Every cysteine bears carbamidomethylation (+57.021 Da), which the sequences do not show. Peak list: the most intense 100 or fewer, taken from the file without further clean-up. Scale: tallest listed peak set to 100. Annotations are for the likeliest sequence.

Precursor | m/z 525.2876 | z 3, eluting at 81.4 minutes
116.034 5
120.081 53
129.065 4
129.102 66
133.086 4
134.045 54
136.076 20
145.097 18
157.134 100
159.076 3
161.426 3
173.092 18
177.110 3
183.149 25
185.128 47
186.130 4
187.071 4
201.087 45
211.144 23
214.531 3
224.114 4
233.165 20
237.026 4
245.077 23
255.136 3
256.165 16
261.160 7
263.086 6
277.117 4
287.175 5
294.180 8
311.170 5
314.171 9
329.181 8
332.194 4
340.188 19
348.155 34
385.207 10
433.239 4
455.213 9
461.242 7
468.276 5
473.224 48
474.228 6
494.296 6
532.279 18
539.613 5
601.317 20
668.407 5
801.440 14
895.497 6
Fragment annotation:
y1 +D 134.045
y2 +E 263.086
y4 +PL 473.224
y5 +K 601.317
y7 +SL 801.440
b2 +AL 185.128
b3 +A 256.165
b4 +E 385.207
b5 +F 532.279
y1-H2O 116.034
y2-H2O 245.077
y4-H2O 455.213
a2 157.134
int AE-CO 173.092
int PL-CO 183.149
int AE 201.087
int PL 211.144
int FI-CO 233.165
int FI 261.160
int EF 277.117
int IQS-H2O 311.170
int LAE 314.171
int IQS 329.181
int PLE 340.188
int AEF 348.155
int LAEF 461.242
int KPLE 468.276
immonium F 120.081
b2 13C 186.130
y4 13C 474.228
Best match: ALAEFIQSLKPLED
Estimated confidence: 99%
Alternatives: nothing close
Modified residues: none
Formula: C72H116N16O23
Bond coverage: 9 of 13
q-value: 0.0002

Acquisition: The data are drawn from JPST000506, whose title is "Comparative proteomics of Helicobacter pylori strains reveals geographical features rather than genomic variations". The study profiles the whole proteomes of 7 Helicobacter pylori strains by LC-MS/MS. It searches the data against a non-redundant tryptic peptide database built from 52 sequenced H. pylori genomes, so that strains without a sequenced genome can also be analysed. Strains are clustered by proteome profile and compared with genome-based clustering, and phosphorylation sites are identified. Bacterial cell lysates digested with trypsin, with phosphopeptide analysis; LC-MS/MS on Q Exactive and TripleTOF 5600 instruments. Digest: trypsin.